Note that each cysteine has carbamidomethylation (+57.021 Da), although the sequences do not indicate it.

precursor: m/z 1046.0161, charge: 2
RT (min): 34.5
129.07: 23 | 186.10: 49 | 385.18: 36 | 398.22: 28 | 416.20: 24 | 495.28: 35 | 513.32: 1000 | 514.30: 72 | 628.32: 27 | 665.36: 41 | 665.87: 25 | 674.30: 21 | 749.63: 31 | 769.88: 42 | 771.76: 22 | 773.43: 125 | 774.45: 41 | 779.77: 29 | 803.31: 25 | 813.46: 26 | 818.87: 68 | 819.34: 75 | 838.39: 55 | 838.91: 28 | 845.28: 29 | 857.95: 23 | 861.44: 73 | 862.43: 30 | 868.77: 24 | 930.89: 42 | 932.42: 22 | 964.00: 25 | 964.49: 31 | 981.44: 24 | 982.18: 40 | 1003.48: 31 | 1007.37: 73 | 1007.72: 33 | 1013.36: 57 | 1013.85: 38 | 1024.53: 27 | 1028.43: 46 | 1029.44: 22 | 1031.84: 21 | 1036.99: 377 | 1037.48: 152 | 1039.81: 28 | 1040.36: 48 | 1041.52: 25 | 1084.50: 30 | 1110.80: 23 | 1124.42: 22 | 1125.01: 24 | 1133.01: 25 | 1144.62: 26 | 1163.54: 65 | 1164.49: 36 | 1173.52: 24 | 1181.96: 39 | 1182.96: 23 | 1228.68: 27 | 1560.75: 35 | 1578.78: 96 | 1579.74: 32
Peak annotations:
y1-H2O: 129.07
y5 or b5: 513.32
y6: 628.32
b8: 813.46
y9: 1007.37
parent-H2O++: 1036.99
b11: 1084.50
y15 or b15: 1578.78
Call: ETGKPKGDATVSYEDPPTAK, 90%
Modified residues: none
Chemical formula: C90H143N23O34
Calculated monoisotopic mass: 2090.0168 Da
Error: +0.4 ppm
Matched intensity: 43%
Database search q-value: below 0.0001
Source protein: RNA-binding protein EWS (EWSR1, Q01844)
Residues: 405-424
Precursor neutral mass: 2090.018 Da
Order not fixed by the main ion series: E1-D8, A9-V11, S12-E14, D15-K20

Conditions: Species: Homo sapiens. Proteolysis: trypsin. Peptides were fragmented with HCD and the spectra were recorded on Orbitrap Fusion Lumos. MS2 resolution: low (0.5 m/z tolerance).